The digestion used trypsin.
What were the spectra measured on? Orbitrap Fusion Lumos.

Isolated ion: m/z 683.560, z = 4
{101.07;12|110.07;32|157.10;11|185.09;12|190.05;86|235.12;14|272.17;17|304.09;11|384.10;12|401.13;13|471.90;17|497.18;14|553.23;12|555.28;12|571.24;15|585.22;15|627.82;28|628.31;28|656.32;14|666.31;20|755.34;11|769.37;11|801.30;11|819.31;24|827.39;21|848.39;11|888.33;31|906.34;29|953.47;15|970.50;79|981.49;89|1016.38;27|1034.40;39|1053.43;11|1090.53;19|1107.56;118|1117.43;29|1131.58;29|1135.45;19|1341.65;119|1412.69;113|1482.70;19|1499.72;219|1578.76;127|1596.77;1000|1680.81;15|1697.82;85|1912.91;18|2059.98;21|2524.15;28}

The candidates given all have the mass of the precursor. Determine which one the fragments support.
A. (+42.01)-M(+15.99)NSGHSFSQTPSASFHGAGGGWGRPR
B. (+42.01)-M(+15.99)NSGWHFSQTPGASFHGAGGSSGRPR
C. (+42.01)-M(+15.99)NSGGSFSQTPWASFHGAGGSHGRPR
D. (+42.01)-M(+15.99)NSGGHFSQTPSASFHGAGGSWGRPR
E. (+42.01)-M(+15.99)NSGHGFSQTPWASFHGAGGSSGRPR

(A)
The matched b and y ions number 18 for A, 3 for B, 4 for C, 4 for D and 5 for E.

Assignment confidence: near certain, 99%
What each peak is: {"272.17": "y2", "970.50": "y10", "1107.56": "y11", "627.82": "y12²⁺", "1341.65": "y13", "1412.69": "y14", "1499.72": "y15", "1596.77": "y16", "1697.82": "y17", "1912.91": "y19", "2059.98": "y20", "190.05": "b1", "304.09": "b2", "585.22": "b5", "819.31": "b7", "906.34": "b8", "1034.40": "b9", "1135.45": "b10", "953.47": "y10-NH3", "1090.53": "y11-NH3", "1482.70": "y15-NH3", "1578.76": "y16-H2O", "1680.81": "y17-NH3", "2524.15": "y25-H2O", "801.30": "b7-H2O", "888.33": "b8-H2O", "1016.38": "b9-H2O", "1117.43": "b10-H2O", "157.10": "internal-PS-CO", "185.09": "internal-PS", "101.07": "imm(Q)", "110.07": "imm(H)"}